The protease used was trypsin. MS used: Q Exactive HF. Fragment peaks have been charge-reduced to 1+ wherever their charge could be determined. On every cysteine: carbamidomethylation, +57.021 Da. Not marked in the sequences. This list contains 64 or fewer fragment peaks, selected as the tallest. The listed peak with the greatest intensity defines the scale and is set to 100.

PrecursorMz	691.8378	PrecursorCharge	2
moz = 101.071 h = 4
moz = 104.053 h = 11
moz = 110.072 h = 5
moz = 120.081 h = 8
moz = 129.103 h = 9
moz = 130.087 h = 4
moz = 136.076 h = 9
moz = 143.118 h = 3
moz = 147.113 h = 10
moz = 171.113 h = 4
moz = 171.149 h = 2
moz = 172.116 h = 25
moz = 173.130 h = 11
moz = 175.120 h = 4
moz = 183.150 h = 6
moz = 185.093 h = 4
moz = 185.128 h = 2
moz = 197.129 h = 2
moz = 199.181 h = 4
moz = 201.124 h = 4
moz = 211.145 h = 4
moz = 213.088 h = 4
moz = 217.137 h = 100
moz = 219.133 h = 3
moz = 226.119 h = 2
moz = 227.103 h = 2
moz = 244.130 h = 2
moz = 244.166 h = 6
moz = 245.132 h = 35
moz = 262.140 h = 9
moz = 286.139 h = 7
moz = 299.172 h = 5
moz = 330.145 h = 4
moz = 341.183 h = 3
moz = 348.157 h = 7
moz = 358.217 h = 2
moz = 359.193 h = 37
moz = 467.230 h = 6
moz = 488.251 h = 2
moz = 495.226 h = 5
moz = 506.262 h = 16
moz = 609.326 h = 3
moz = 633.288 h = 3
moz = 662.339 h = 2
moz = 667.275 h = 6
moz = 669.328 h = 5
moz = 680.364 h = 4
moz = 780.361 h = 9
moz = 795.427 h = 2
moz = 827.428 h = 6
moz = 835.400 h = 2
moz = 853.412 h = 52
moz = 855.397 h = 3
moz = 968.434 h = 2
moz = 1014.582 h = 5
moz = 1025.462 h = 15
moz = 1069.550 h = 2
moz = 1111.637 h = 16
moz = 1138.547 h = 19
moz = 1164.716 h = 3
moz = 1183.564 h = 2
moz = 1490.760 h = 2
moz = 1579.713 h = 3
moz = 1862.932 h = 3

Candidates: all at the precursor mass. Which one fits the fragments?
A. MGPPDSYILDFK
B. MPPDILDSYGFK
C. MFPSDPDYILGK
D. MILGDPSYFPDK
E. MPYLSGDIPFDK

Result: D, MILGDPSYFPDK. A count of matched b and y ions gives 1 for A, 1 for B, 1 for C, 11 for D and 3 for E.

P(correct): 99%
Annotated peaks: 147.113 [y1] | 262.140 [y2] | 359.193 [y3] | 506.262 [y4] | 669.328 [y5] | 853.412 [y7] | 968.434 [y8] | 1025.462 [y9] | 1138.547 [y10] | 245.132 [b2] | 358.217 [b3] | 129.103 [y1-H2O] | 130.087 [y1-NH3] | 244.130 [y2-H2O] | 341.183 [y3-H2O] | 488.251 [y4-H2O] | 835.400 [y7-H2O] | 217.137 [a2] | 143.118 [internal-LG-CO] | 171.113 [internal-LG] | 185.093 [internal-PS] | 213.088 [internal-DP] | 286.139 [internal-LGD] | 330.145 [internal-PSY-H2O] | 348.157 [internal-PSY] | 495.226 [internal-PSYF] | 104.053 [M immonium] | 120.081 [F immonium] | 136.076 [Y immonium]